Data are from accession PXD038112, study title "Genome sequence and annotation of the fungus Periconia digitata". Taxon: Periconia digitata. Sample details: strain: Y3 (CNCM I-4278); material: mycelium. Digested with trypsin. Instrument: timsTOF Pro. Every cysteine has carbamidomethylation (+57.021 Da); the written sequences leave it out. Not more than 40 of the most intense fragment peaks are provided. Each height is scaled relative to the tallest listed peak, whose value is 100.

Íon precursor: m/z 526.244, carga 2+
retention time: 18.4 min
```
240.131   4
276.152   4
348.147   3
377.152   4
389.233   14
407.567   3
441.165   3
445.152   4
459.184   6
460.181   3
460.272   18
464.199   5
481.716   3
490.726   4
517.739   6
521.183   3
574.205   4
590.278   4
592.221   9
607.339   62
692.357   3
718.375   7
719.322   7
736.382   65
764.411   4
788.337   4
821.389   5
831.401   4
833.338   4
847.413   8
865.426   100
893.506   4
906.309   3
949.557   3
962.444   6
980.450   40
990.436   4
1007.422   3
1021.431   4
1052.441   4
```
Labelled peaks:
* 276.152 = y2
* 389.233 = y3
* 445.152 = b4
* 460.272 = y4
* 481.716 = y8-H2O^2
* 490.726 = y8^2
* 517.739 = prec-NH3^2
* 521.183 = internal DEEF
* 574.205 = b5-H2O
* 592.221 = b5
* 607.339 = y5
* 718.375 = y6-H2O
* 736.382 = y6
* 847.413 = y7-H2O
* 865.426 = y7
* 962.444 = y8-H2O
* 980.450 = y8
Candidates:
1. ADEEFAIEK | 99%
Formula: C46H70N10O18
Calculated mass: 1050.4870 Da
Explained intensity: 80%
Backbone bonds with an ion: 7 of 8
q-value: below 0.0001
From protein: Vacuolar ATP synthase subunit E (PDIGIT_LOCUS1509, A0A9W4XH92)
Location: 38-46
Taxon: Periconia digitata
Measured neutral mass: 1050.473 Da